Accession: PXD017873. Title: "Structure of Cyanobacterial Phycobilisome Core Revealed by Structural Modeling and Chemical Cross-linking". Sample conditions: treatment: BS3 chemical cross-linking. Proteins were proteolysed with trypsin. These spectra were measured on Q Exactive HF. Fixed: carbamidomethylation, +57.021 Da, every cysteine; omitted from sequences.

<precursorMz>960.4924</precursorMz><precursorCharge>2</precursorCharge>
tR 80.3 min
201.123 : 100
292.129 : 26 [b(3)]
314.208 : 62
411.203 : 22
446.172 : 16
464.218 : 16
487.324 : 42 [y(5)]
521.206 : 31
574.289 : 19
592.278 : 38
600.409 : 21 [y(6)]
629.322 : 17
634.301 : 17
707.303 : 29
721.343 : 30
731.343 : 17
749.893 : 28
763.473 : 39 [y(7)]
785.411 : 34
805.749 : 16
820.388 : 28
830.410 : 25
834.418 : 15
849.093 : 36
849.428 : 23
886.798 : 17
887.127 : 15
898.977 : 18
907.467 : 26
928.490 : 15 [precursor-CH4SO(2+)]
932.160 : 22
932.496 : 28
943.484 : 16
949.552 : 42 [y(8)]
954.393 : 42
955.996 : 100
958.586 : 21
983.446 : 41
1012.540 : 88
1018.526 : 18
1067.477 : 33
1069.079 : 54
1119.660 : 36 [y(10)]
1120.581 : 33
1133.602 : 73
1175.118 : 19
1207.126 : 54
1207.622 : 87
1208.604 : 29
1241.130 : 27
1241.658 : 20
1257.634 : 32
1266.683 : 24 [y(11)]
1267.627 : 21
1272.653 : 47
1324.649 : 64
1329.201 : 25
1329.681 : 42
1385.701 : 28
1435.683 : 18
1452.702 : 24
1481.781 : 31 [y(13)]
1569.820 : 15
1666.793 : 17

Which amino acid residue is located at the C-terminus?
That is lysine (K).

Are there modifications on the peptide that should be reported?
Yes, the peptide carries oxidation on M7.

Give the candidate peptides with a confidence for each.
YAGFSQM[Oxidation]GLWYIGGILK
Confidence: confident
Could also be: none in contention

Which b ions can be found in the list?
b3.

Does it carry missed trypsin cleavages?
None present.

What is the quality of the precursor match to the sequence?
The error is +2.7 ppm, given a calculated m/z of 960.4898.

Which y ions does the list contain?
y5, y6, y7, y8, y10, y11 and y13.